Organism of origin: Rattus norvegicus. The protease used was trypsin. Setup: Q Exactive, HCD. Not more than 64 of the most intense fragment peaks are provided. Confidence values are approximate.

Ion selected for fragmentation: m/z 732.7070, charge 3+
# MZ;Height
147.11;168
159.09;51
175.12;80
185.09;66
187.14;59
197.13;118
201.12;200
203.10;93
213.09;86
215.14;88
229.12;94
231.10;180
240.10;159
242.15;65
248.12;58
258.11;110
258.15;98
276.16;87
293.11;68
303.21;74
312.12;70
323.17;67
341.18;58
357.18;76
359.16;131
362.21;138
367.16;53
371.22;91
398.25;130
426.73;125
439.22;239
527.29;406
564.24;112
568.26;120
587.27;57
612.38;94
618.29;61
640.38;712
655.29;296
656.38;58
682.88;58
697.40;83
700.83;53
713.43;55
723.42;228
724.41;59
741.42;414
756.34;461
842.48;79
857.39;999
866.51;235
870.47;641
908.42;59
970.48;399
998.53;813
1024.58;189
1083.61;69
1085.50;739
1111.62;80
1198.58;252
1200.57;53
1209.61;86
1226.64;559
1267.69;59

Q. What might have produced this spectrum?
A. RIQEITEQLDITTSEYEK - 0.99

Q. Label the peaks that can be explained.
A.
147.11: y1
276.16: y2
439.22: y3
568.26: y4
655.29: y5
756.34: y6
857.39: y7
970.48: y8
1085.50: y9
1198.58: y10
398.25: b3
527.29: b4
640.38: b5
741.42: b6
371.22: b6^2+
870.47: b7
998.53: b8
1111.62: b9
1226.64: b10
258.15: y2-18
723.42: b6-18
362.21: b6-18^2+
426.73: b7-18^2+
1209.61: b10-17
612.38: a5
713.43: a6
842.48: a7
1083.61: a9
185.09: internal-TT-18
187.14: internal-IT-28
201.12: internal-LD-28
203.10: internal-TT
213.09: internal-TE-18
215.14: internal-IT
229.12: internal-LD
231.10: internal-TE
242.15: internal-IQ
293.11: internal-EY
357.18: internal-QLD
359.16: internal-TEQ
Likely interfering peptide: VPGSVGTPLPGVEVR, charge 2, m/z 732.41; its peaks: y1 175.12, b2 197.13, b4 341.18, y6 656.38, y8 866.51, y10 1024.58